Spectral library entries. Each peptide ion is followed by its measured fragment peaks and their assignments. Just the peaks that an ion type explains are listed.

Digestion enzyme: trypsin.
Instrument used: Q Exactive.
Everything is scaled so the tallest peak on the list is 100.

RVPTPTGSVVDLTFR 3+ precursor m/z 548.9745
120.08 58 b2-NH3++
158.09 15 y1-NH3
171.11 23 internal PT-CO
175.12 22 y1
181.10 13 internal PT-H2O
197.13 9 internal VP
199.11 20 internal PT
201.12 23 internal DL-CO
215.14 10 internal LT
229.12 9 internal DL
346.20 7 b7-H2O++
423.24 12 y3
436.27 12 b4-H2O
454.23 9 internal PTPTG
454.28 48 b4
536.32 74 y4
651.35 88 y5
709.40 13 b7
750.42 100 y6
768.44 14 a8
778.42 73 b8-H2O
796.43 49 b8
849.49 14 y7
867.51 31 a9
895.50 19 b9
993.54 18 y9
P(correct): 99%

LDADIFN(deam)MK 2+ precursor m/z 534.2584
84.08 7 Imm-K-NH3
86.10 100 Imm-L/I
88.04 2 Imm-D
120.08 13 Imm-F
129.10 11 y1-H2O
130.09 5 y1-NH3
147.11 11 y1
159.08 2 internal DA-CO
187.07 2 internal DA
201.12 17 a2
229.12 18 b2
260.14 1 y2-H2O
263.10 2 internal FN(deam)
272.16 2 a3
278.15 37 y2
300.16 6 b3
302.10 11 internal DAD
376.19 2 internal DIF
387.19 2 a4
393.18 17 y3
415.18 6 b4
522.24 2 y4-H2O
540.25 15 y4
653.33 5 y5
768.36 4 y6
839.40 9 y7
954.42 9 y8
P(correct): 99%

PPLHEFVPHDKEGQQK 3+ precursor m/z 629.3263
147.11 11 y1
207.12 5 internal PH-CO
235.12 11 internal PH
258.14 11 y2-NH3
267.11 8 internal HE
308.20 6 b3
348.20 6 internal PLH
350.15 8 internal PHD
414.18 5 internal HEF
445.26 11 b4
460.25 10 y4
477.25 6 internal PLHE
513.25 8 internal HEFV
574.30 28 b5
589.30 16 y5
624.31 19 internal PLHEF
693.37 13 a6
717.39 18 y6
721.37 60 b6
723.38 15 internal PLHEFV
792.44 31 a7
815.40 9 y7-NH3
820.44 64 b7
832.42 37 y7
969.48 34 y8
1049.51 14 y9-NH3
1066.53 100 y9
1578.77 40 y13
1611.79 9 b14
1691.85 7 y14
1788.90 38 y15
P(correct): 99%